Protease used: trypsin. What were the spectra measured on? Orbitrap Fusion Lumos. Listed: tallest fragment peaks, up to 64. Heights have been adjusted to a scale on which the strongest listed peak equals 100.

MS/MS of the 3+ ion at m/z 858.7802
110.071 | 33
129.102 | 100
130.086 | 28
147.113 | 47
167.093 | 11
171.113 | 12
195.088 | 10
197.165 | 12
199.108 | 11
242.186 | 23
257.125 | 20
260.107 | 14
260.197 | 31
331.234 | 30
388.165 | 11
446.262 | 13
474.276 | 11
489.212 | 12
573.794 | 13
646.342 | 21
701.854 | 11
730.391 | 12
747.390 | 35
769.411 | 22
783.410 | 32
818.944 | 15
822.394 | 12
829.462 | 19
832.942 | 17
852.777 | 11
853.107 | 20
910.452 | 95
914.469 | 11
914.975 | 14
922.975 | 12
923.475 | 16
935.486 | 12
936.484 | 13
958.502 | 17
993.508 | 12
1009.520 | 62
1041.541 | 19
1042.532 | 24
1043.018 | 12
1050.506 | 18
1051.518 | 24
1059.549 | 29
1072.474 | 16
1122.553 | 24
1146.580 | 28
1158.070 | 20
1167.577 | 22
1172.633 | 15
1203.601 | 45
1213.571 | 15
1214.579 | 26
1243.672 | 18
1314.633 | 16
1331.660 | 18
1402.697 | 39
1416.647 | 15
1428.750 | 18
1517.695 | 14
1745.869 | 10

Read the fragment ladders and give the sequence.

The precursor sits at m/z 858.7802 with charge 3+, so the neutral mass is 2573.319 Da.

The y series is read from the C-terminus and starts from water plus a proton (19.018):
y1 147.113: +128.095 = K
y2 260.197: +113.084 = L/I
y3 331.234: +71.037 = A
y4 446.262: +115.028 = D
y6 646.342: +200.080 = perhaps A + E (order unknown)
y7 747.390: +101.048 = T
y8 910.452: +163.062 = Y
y9 1009.520: +99.068 = V
y10 1146.580: +137.060 = H
y11 1203.601: +57.021 = G
y12 1331.660: +128.059 = Q
y13 1402.697: +71.037 = A
y 1745.869: +343.172 = a stretch that the mass alone does not identify
What remains between the final y ion and the whole peptide (MH+)? 828.46 = a stretch that the mass alone does not identify

b series, reading in from the N-terminus, initial value a proton (1.007):
b2 242.186: +241.179 = perhaps K + L/I (order unknown)
b4 474.276: +232.090 = perhaps M + T (order unknown)
b6 730.391: +256.115 = maybe Q + Q
b7 829.462: +99.071 = V
b8 958.502: +129.040 = E
b9 1059.549: +101.047 = T
b10 1172.633: +113.084 = L/I
b11 1243.672: +71.039 = A
b13 1428.750: +185.078 = perhaps A + N, or G + Q (order unknown)

What the steps support is [gap 241.179][gap 232.090][gap 256.115]VETLAQGHVYT[gap 200.080]DALK; they leave the rest open. I and L are not distinguished.

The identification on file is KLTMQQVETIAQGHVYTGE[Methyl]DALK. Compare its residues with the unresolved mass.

241.179 Da is KL, whose residues add up to 241.179.
232.090 Da is TM, whose residues add up to 232.088.
256.115 Da is QQ, whose residues add up to 256.117.
200.080 Da is GE[Methyl], whose residues add up to 200.080.
The peptide's calculated mass is 2573.316 Da.

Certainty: good
Peak identities: 110.071 = Imm-H, 129.102 = y1-H2O, 130.086 = y1-NH3, 147.113 = y1, 167.093 = internal GH-CO, 195.088 = internal GH, 242.186 = b2, 257.125 = internal QQ, 260.107 = internal MQ, 260.197 = y2, 331.234 = y3, 388.165 = internal MQQ, 446.262 = y4, 474.276 = b4, 489.212 = internal TMQQ, 573.794 = y10^2, 646.342 = y6, 701.854 = y13^2, 730.391 = b6, 747.390 = y7, 783.410 = b14^2, 829.462 = b7, 832.942 = b15^2, 852.777 = precursor-H2O^3, 853.107 = precursor-NH3^3, 910.452 = y8, 914.469 = b16^2, 914.975 = b16^2+i, 922.975 = y17^2, 923.475 = y17^2+i, 958.502 = b8, 993.508 = b18^2, 1009.520 = y9, 1041.541 = b9-H2O, 1042.532 = b9-NH3, 1059.549 = b9, 1122.553 = b20^2, 1146.580 = y10, 1158.070 = b21^2, 1172.633 = b10, 1203.601 = y11, 1243.672 = b11, 1314.633 = y12-NH3, 1331.660 = y12, 1402.697 = y13, 1428.750 = b13, 1745.869 = y16